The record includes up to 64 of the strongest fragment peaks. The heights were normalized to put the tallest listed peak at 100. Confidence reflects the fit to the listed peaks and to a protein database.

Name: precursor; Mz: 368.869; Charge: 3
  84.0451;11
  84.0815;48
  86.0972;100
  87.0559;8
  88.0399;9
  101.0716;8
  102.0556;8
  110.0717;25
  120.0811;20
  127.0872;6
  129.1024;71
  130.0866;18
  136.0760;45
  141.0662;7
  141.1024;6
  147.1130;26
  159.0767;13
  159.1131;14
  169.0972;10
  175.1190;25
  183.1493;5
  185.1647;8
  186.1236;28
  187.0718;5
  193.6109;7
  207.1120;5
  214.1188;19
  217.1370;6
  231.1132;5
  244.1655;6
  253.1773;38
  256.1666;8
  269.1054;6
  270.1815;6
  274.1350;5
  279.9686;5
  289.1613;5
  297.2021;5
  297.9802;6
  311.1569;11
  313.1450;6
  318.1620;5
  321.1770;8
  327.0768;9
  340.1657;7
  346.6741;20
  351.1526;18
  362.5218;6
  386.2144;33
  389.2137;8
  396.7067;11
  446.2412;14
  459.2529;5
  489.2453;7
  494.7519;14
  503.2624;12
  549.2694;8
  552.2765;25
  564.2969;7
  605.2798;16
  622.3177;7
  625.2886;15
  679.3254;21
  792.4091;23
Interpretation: VNVIDKDSSK
Est. probability: 99%
PTMs: none
Chemical formula: C46H81N13O18
Calculated mass: 1103.5823 Da
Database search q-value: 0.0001
From protein: U3 small nucleolar RNA-associated protein 14 (UTP14, Q04500)
Protein's organism: Saccharomyces cerevisiae
Annotation:
84.0815 immonium K-NH3
86.0972 immonium L/I
87.0559 immonium N
88.0399 immonium D
129.1024 y1-H2O
130.0866 y1-NH3
147.1130 y1
186.1236 a2
214.1188 b2
274.1350 y5-NH3^2+
321.1770 y3
340.1657 y6^2+
396.7067 y7^2+
446.2412 y8^2+
494.7519 y9-NH3^2+
503.2624 y9^2+
564.2969 y5
679.3254 y6
792.4091 y7

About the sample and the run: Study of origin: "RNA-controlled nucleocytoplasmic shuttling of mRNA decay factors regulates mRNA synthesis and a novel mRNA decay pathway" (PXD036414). Organism(s): Saccharomyces cerevisiae. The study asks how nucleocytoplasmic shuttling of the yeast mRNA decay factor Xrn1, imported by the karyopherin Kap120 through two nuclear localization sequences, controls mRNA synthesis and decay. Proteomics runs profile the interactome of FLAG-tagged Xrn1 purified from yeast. Sample details: treatment: anti-FLAG pull-down (bait Xrn1-FLAG); extract: SDS-PAGE in-gel tryptic digest. The sample was digested using trypsin. The fragmentation method was HCD, and the measurements were made on Q Exactive.